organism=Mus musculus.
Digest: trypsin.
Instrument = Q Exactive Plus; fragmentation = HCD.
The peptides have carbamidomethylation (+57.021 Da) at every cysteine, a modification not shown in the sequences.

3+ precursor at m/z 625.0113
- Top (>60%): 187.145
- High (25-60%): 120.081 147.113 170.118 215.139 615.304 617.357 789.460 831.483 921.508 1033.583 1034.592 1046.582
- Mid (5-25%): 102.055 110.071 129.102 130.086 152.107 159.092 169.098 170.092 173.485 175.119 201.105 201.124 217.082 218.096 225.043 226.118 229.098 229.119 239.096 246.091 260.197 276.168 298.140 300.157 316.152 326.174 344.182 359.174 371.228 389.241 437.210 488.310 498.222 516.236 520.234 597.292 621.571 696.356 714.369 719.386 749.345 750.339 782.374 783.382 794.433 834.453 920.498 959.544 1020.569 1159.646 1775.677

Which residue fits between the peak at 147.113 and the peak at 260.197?
A residue mass of 113.084, that of leucine or isoleucine (L/I), matches the observed gap of 113.084.

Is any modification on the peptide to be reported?
Yes; hydroxyisobutyrylation on K11.

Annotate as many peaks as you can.
- y1+, 147.113
- y2+, 260.197
- y3+, 389.241
- y4+, 488.310
- y5+, 617.357
- y6+, 831.483
- y7+, 959.544
- y8+, 1046.582
- y9+, 1159.646
- b3+, 316.152
- b6+, 615.304
- b7+, 714.369
- y1-H2O+, 129.102
- y1-NH3+, 130.086
- y3-H2O+, 371.228
- b2-H2O+, 169.098
- b3-H2O+, 298.140
- b6-H2O+, 597.292
- b7-H2O+, 696.356
- int VEA, 300.157
- Imm-E, 102.055

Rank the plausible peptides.
1. VSEVEAVLSQK[hydroxyisobutyryl]EVELK - 90%

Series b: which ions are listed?
b3, b6 and b7.

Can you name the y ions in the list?
y1, y2, y3, y4, y5, y6, y7, y8 and y9.